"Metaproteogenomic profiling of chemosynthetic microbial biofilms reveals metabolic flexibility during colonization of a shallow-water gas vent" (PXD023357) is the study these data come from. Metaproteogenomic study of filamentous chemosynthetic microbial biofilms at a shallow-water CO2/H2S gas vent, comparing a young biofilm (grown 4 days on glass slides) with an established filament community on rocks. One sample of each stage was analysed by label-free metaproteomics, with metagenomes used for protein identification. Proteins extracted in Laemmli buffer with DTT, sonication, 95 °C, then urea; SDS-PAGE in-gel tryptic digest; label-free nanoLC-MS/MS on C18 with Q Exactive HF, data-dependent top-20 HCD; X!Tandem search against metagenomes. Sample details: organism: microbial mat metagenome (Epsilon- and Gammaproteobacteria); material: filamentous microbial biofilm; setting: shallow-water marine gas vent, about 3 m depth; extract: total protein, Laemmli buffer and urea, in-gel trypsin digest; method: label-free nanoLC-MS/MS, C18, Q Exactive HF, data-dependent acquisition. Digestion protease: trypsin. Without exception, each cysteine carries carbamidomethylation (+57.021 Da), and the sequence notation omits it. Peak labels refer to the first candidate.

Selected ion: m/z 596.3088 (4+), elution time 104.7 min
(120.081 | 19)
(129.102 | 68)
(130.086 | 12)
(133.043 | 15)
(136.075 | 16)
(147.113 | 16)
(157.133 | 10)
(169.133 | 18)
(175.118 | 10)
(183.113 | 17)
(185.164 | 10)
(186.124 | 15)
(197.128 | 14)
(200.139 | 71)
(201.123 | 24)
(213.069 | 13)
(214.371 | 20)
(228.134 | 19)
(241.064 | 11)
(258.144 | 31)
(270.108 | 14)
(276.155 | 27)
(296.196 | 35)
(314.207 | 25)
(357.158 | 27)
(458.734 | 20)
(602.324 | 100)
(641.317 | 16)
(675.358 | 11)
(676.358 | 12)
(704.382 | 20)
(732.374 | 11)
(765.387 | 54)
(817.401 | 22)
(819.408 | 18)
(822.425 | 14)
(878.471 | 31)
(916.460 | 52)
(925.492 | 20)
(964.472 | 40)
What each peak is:
147.113: y1 +K
276.155: y2 +E
732.374: y6
819.408: y7 +S
916.460: y8 +P
458.734: y8++
357.158: b3 +CPV
129.102: y1-H2O
130.086: y1-NH3
258.144: y2-H2O
133.043: a1
641.317: int PSLEVD
Best candidate: CPVAAIRPAMVDGKPSLEVDEK
Probability correct: 90%
Theoretical neutral mass: 2381.2083 Da
Cleavages seen: 6 of 21
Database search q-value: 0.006
Order taken from the database: C1-V3, A4-K14, L17-D20